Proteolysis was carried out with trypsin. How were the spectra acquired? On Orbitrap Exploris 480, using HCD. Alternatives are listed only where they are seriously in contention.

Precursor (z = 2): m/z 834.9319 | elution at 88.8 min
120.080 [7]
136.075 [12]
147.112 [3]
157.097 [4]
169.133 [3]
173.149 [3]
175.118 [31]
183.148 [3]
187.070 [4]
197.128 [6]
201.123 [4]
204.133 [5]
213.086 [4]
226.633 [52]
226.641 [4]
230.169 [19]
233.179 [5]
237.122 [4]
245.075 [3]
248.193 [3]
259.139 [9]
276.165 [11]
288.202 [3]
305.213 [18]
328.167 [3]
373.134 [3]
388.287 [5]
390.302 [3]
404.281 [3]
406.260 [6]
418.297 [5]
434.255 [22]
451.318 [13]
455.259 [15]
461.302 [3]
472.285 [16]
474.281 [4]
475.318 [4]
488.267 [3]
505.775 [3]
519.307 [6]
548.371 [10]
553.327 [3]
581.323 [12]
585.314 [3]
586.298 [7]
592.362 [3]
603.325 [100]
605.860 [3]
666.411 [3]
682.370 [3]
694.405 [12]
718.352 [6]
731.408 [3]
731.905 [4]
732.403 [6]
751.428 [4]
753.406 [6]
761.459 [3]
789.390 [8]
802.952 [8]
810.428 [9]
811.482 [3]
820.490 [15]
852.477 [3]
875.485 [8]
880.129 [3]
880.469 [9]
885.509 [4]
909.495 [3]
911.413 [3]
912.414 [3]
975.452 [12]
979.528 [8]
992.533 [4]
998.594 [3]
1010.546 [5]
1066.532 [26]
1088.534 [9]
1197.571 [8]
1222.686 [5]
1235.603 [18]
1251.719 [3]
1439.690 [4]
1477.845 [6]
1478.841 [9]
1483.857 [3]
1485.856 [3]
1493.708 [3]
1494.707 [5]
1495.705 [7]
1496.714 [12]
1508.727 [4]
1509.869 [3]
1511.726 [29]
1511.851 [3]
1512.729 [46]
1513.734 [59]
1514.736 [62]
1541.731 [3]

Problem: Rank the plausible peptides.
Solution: [TMTpro]-EFLGEADMPVTR (0.99)

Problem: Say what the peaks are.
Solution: immonium F 120.080, y1+ 175.118, y2-NH3+ 259.139, y2+ 276.165, intact tag 305.213, int. MPV 328.167, int. GEAD 373.134, a1+ 406.260, b1+ 434.255, y4-NH3+ 455.259, y4+ 472.285, a2+ 553.327, b2+ 581.323, y5-H2O+ 585.314, y5-NH3+ 586.298, y5+ 603.325, a3+ 666.411, b3+ 694.405, y6+ 718.352, b4+ 751.428, y7+ 789.390, a5+ 852.477, b5+ 880.469, y9+ 975.452, b7+ 1066.532, y10+ 1088.534, b8+ 1197.571, y11+ 1235.603

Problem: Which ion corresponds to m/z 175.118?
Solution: That peak, m/z 175.118, is y1+: the last residue (R), charge 1+.